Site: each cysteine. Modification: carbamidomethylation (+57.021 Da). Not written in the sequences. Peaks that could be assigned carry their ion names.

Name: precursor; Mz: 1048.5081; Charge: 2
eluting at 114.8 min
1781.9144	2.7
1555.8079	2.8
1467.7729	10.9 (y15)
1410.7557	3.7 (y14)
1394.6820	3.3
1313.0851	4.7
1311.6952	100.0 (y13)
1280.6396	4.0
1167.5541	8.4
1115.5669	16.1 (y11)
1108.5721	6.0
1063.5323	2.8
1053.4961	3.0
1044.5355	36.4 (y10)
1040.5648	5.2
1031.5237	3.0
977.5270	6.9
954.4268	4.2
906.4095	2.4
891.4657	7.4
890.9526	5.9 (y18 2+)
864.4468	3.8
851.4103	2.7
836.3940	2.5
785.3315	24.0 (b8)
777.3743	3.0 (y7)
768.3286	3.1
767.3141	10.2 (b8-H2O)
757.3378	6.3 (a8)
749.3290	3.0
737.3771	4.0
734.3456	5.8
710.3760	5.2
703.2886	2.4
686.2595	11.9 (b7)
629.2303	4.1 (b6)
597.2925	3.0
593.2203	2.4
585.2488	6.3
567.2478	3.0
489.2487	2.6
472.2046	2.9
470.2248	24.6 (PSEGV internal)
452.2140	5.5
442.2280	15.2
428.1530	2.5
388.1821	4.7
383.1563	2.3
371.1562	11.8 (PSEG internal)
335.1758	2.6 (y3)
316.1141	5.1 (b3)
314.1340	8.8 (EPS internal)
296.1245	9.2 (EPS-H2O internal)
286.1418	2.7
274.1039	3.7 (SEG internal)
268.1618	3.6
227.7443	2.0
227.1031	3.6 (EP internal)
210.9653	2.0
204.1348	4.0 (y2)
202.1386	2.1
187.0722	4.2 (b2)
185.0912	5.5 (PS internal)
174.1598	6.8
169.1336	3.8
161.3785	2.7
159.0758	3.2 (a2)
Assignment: DAEPSEGVPVAPGIEEALMGK
Confidence: secure
Competing matches: none in contention
Modified residues: none; Error: -6.1 ppm; Matched intensity: 64%; Bond coverage: 10 of 20; Precursor neutral mass: 2095.002 Da

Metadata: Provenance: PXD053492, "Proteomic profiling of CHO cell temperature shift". Taxonomy: Cricetulus griseus. The enzyme used for digestion was trypsin. MS2 spectra: HCD, acquired on Orbitrap Eclipse.